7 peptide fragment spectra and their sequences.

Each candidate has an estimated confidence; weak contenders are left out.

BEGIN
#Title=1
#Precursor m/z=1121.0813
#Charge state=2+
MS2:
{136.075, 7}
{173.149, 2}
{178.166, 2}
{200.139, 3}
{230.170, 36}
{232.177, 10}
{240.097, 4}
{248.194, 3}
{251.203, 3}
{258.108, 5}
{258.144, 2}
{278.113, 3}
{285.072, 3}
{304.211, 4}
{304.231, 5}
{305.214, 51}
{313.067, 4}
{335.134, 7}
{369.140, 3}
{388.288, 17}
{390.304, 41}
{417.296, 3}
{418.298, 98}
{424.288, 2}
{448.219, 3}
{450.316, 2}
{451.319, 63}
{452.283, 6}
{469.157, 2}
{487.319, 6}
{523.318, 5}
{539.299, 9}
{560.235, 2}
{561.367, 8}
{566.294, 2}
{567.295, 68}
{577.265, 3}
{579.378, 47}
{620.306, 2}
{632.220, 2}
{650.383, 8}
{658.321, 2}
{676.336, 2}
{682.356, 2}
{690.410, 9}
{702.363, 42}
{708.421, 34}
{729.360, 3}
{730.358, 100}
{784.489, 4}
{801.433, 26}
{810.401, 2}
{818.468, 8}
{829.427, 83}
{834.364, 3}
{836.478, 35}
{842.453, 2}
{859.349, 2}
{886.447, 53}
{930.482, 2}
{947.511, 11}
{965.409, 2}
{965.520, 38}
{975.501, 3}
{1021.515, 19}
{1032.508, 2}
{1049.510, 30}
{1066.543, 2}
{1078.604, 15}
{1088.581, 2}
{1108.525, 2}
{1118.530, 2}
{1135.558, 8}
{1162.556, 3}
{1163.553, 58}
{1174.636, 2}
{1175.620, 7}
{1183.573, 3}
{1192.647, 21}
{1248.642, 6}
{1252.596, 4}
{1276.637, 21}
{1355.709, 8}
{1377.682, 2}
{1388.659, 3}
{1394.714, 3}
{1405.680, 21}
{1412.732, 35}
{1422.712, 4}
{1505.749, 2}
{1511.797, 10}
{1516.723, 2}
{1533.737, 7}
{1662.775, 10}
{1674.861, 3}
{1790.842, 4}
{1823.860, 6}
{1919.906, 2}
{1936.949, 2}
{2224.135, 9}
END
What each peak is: {"451.319": "y1 +K[+304.2071]", "579.378": "y2 +Q", "708.421": "y3 +E", "836.478": "y4 +Q", "965.520": "y5 +E", "1078.604": "y6 +I", "1192.647": "y7 +N", "1355.709": "y8 +Y", "1412.732": "y9 +G", "1511.797": "y10 +V", "1674.861": "y11 +Y", "1823.860": "y12 +C[+45.9877]", "418.298": "b1 +[+304.2071]-L", "567.295": "b2 +C[+45.9877]", "730.358": "b3 +Y", "829.427": "b4 +V", "886.447": "b5 +G", "1049.510": "b6 +Y", "1163.553": "b7 +N", "1276.637": "b8 +I", "1405.680": "b9 +E", "1533.737": "b10 +Q", "1662.775": "b11 +E", "1790.842": "b12 +Q", "561.367": "y2-H2O", "690.410": "y3-H2O", "818.468": "y4-H2O", "947.511": "y5-H2O", "1174.636": "y7-H2O", "1175.620": "y7-NH3", "1394.714": "y9-H2O", "1388.659": "b9-NH3", "1516.723": "b10-NH3", "390.304": "a1", "539.299": "a2", "702.363": "a3", "801.433": "a4", "1021.515": "a6", "1135.558": "a7", "1248.642": "a8", "1377.682": "a9", "1505.749": "a10", "240.097": "int EQ-H2O", "258.108": "int EQ", "278.113": "int YN", "285.072": "int C[+45.9877]Y-CO", "313.067": "int C[+45.9877]Y", "335.134": "int GYN", "448.219": "int GYNI", "469.157": "int C[+45.9877]YVG", "136.075": "immonium Y", "305.214": "intact tag"}
Peptide matches:
1) [+304.2071]-LC[+45.9877]YVGYNIEQEQK[+304.2071], fairly confident

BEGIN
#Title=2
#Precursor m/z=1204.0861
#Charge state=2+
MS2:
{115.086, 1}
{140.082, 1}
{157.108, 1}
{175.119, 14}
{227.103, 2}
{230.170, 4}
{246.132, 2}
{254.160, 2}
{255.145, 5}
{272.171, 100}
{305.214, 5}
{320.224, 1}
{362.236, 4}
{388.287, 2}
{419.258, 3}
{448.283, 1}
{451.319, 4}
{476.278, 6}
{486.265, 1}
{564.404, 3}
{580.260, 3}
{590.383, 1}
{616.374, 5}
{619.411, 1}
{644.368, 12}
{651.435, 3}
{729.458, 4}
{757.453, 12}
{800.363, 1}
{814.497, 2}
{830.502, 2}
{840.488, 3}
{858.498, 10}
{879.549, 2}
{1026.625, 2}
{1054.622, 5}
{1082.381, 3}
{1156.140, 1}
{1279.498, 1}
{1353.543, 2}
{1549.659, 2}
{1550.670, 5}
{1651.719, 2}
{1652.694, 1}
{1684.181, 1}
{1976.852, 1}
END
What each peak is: {"175.119": "y1 +R", "272.171": "y2 +P", "486.265": "y4 +VD", "1353.543": "y11", "1549.659": "y13 +PV", "362.236": "b1 +[+304.2071]-G", "419.258": "b2 +G", "476.278": "b3 +G", "644.368": "b5 +PA", "757.453": "b6 +L", "858.498": "b7 +T", "1054.622": "b9 +PV", "157.108": "y1-H2O", "254.160": "y2-H2O", "255.145": "y2-NH3", "840.488": "b7-H2O", "448.283": "a3", "616.374": "a5", "729.458": "a6", "830.502": "a7", "1026.625": "a9", "227.103": "int PE", "305.214": "intact tag"}
Peptide matches:
1) [+304.2071]-GGGPALTPVPEFC[+45.9877]TEDVDPR, fairly confident
Protein: Beta-1,3-glucosyltransferase (B3glct, Q8BHT6)

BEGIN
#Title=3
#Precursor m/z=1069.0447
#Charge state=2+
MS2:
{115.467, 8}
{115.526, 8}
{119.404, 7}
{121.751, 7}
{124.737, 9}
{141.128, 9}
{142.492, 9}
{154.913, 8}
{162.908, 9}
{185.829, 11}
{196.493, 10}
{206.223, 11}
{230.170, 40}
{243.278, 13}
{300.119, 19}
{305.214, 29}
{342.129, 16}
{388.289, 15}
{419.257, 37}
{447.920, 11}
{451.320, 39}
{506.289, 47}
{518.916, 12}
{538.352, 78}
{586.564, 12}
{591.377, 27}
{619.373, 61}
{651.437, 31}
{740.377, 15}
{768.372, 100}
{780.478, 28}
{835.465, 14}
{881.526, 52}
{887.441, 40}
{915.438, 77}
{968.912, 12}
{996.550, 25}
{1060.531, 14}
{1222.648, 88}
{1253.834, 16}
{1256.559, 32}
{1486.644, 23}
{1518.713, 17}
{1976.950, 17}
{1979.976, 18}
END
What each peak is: {"451.320": "y1 +K[+304.2071]", "538.352": "y2 +S", "651.437": "y3 +I", "780.478": "y4 +E", "881.526": "y5 +T", "996.550": "y6 +D", "1222.648": "y8 +PE", "1518.713": "y10 +C[+45.9877]F", "419.257": "b1 +[+304.2071]-N", "506.289": "b2 +S", "619.373": "b3 +L", "768.372": "b4 +C[+45.9877]", "915.438": "b5 +F", "1256.559": "b8 +PED", "1486.644": "b10 +TE", "591.377": "a3", "740.377": "a4", "887.441": "a5", "1060.531": "p-NH3++", "342.129": "int PED", "305.214": "intact tag"}
Peptide matches:
1) [+304.2071]-NSLC[+45.9877]FPEDTEISK[+304.2071], fairly confident
Protein: Rho-associated protein kinase 2 (Rock2, P70336)

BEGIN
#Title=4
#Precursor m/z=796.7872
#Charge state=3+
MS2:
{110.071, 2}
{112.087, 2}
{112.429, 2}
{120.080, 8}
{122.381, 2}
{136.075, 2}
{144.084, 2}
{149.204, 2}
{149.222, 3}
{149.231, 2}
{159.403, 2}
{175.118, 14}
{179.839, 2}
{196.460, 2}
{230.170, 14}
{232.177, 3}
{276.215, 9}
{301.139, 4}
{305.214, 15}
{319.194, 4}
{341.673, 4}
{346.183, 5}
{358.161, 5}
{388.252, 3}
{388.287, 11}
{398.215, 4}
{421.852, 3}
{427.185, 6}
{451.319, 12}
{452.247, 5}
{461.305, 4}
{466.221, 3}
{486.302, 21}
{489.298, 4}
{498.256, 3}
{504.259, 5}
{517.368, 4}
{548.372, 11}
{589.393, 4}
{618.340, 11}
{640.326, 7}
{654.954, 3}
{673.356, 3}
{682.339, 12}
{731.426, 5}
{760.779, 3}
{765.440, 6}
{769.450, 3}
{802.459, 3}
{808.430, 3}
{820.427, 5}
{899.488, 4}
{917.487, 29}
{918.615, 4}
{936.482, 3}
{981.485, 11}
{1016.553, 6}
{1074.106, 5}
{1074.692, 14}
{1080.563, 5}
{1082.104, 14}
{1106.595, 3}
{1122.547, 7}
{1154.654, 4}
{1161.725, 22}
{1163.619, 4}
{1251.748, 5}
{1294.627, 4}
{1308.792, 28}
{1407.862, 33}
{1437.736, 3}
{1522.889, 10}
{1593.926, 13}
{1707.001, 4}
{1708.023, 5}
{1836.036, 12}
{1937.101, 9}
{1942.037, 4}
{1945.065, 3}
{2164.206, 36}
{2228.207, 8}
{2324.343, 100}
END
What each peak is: {"175.118": "y1 +R", "486.302": "y4 +PLT", "1074.692": "y7 +GVK(+304.21)", "1161.725": "y8 +S", "1308.792": "y9 +F", "1407.862": "y10 +V", "1522.889": "y11 +D", "1593.926": "y12 +A", "1707.001": "y13 +L", "1836.036": "y14 +E", "1937.101": "y15 +T", "452.247": "b1 +(+304.21)-M(+15.99)", "682.339": "b3 +TE", "981.485": "b6 +LAD", "1080.563": "b7 +V", "489.298": "b2-CH4SO", "618.340": "b3-CH4SO", "731.426": "b4-CH4SO", "802.459": "b5-CH4SO", "917.487": "b6-CH4SO", "1016.553": "b7-CH4SO", "1163.619": "b8-CH4SO", "112.087": "immonium R-NH3", "120.080": "immonium F", "305.214": "intact tag"}
Peptide matches:
1) (+304.21)-M(+15.99)TELADVFSGVK(+304.21)PLTR, confident
Calculated monoisotopic mass: 2387.3380 Da | Mass error: +0.8 ppm | Cleavages seen: 11 of 15 | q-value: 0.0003 | Protein: WASH complex subunit 5 (Washc5, Q8C2E7) | Residues whose order the peaks leave open: G10-K12, P13-T15

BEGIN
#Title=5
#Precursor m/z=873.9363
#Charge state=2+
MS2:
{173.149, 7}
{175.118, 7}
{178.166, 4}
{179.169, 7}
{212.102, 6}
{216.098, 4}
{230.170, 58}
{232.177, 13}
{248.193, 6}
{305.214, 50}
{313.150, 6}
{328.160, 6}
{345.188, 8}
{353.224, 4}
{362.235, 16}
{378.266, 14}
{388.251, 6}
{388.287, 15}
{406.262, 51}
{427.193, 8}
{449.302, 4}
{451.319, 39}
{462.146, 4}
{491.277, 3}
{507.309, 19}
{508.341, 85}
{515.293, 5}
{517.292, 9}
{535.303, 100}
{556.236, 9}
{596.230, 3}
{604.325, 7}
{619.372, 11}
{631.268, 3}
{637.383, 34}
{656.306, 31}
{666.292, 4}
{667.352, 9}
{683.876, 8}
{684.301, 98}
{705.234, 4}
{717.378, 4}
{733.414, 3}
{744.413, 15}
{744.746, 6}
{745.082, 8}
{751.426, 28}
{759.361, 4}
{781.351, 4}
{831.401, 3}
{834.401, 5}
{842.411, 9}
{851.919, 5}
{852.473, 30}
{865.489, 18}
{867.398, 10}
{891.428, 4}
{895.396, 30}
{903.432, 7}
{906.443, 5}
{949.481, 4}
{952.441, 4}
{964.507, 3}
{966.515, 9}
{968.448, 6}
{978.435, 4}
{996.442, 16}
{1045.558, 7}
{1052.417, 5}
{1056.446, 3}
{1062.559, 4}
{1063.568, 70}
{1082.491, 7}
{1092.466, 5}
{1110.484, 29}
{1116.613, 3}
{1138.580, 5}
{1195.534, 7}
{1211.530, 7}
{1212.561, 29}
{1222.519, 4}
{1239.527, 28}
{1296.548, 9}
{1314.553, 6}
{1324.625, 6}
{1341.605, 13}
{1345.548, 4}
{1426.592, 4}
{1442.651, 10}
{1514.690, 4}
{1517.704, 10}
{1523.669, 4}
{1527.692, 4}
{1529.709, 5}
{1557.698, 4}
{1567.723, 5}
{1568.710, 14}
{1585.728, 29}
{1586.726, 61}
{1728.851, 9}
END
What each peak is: {"451.319": "y1 +K[+304.2071]", "508.341": "y2 +G", "637.383": "y3 +E", "751.426": "y4 +N", "852.473": "y5 +T", "966.515": "y6 +N", "1063.568": "y7 +P", "1212.561": "y8 +C[+45.9877]", "1341.605": "y9 +E", "406.262": "b1 +[+304.2071]-T", "535.303": "b2 +E", "684.301": "b3 +C[+45.9877]", "781.351": "b4 +P", "895.396": "b5 +N", "996.442": "b6 +T", "1110.484": "b7 +N", "1239.527": "b8 +E", "1296.548": "b9 +G", "619.372": "y3-H2O", "733.414": "y4-H2O", "949.481": "y6-NH3", "1045.558": "y7-H2O", "1195.534": "y8-NH3", "517.292": "b2-H2O", "666.292": "b3-H2O", "978.435": "b6-H2O", "1092.466": "b7-H2O", "378.266": "a1", "507.309": "a2", "656.306": "a3", "867.398": "a5", "968.448": "a6", "1082.491": "a7", "1211.530": "a8", "212.102": "int PN", "216.098": "int NT", "313.150": "int PNT", "427.193": "int PNTN", "462.146": "int C[+45.9877]PNT", "556.236": "int PNTNE", "305.214": "intact tag"}
Peptide matches:
1) [+304.2071]-TEC[+45.9877]PNTNEGK[+304.2071], fairly confident
Protein: MICOS complex subunit Mic60 (Immt, Q8CAQ8)

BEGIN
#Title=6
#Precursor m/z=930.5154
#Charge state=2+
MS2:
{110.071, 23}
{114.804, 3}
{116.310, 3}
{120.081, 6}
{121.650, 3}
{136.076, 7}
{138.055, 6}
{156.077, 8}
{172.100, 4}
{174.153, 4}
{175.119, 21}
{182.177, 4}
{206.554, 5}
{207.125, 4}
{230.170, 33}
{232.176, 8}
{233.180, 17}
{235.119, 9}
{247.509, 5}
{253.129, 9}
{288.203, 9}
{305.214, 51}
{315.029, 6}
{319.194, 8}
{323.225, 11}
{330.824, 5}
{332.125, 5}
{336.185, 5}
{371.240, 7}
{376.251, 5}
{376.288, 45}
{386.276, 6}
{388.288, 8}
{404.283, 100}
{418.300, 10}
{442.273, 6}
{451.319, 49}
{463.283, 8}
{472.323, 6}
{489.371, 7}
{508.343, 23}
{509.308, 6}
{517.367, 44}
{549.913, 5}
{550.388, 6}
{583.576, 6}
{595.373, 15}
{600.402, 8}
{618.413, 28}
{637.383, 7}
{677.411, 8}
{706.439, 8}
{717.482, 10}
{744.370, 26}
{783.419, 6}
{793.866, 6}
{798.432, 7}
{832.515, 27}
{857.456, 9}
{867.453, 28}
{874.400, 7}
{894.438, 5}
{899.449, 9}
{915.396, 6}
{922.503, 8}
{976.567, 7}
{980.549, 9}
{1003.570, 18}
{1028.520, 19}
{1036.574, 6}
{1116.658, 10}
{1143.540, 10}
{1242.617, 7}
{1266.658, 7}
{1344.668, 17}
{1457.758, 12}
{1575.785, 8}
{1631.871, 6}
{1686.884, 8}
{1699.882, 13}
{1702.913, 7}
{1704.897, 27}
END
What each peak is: {"451.319": "y1 +K[+304.2071]", "508.343": "y2 +G", "595.373": "y3 +S", "744.370": "y4 +C[+45.9877]", "857.456": "y5 +I", "1028.520": "y7 +GN", "1143.540": "y8 +D", "1242.617": "y9 +V", "404.283": "b1 +[+304.2071]-V", "517.367": "b2 +I", "618.413": "b3 +T", "717.482": "b4 +V", "832.515": "b5 +D", "1003.570": "b7 +GN", "1116.658": "b8 +I", "600.402": "b3-H2O", "376.288": "a1", "489.371": "a2", "305.214": "intact tag"}
Peptide matches:
1) [+304.2071]-VITVDGNIC[+45.9877]SGK[+304.2071], fairly confident
Protein: NADH dehydrogenase [ubiquinone] 1 alpha subcomplex subunit 10, mitochondrial (Ndufa10, Q99LC3)

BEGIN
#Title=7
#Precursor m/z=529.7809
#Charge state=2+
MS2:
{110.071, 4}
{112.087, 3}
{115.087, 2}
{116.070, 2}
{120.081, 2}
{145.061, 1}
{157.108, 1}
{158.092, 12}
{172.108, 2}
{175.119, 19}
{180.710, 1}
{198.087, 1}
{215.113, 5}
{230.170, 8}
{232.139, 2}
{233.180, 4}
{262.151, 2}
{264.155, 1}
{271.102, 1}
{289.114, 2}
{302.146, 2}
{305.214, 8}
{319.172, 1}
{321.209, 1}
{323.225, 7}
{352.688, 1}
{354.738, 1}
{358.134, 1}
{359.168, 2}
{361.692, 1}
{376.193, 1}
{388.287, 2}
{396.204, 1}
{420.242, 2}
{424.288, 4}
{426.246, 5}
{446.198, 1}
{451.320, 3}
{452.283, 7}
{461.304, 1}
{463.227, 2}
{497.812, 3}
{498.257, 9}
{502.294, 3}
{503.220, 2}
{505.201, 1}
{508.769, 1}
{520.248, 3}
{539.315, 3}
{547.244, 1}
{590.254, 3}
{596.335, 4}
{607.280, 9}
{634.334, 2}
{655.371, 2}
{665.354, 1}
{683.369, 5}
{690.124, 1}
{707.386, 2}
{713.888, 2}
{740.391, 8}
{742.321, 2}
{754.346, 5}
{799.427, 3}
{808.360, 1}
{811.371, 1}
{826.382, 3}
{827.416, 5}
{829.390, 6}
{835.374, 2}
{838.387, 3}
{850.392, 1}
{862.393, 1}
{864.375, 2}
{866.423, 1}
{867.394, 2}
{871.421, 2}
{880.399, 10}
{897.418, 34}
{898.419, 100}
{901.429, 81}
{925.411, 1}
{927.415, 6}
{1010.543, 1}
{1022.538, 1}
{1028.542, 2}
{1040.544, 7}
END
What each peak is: {"175.119": "y1 +R", "232.139": "y2 +G", "319.172": "y3 +S", "376.193": "y4 +G", "463.227": "y5 +S", "520.248": "y6 +G", "607.280": "y7 +S", "452.283": "b1 +(+304.21)-F", "539.315": "b2 +S", "596.335": "b3 +G", "683.369": "b4 +S", "740.391": "b5 +G", "827.416": "b6 +S", "157.108": "y1-H2O", "158.092": "y1-NH3", "215.113": "y2-NH3", "302.146": "y3-NH3", "359.168": "y4-NH3", "446.198": "y5-NH3", "503.220": "y6-NH3", "590.254": "y7-NH3", "665.354": "b4-H2O", "424.288": "a1", "655.371": "a4", "799.427": "a6", "289.114": "int SGSG", "112.087": "immonium R-NH3", "120.081": "immonium F", "305.214": "intact tag"}
Peptide matches:
1) (+304.21)-FSGSGSGR, confident
Calculated monoisotopic mass: 1057.5477 Da | Mass error: -0.4 ppm | Cleavages seen: 7 of 7 | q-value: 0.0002 | Residues whose order the peaks leave open: none

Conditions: The sample comes from Mus musculus. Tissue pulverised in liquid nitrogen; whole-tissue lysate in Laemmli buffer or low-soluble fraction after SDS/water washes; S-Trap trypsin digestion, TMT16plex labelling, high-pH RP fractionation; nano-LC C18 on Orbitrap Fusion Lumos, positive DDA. Digested with trypsin. The instrument in this experiment was Orbitrap Fusion Lumos.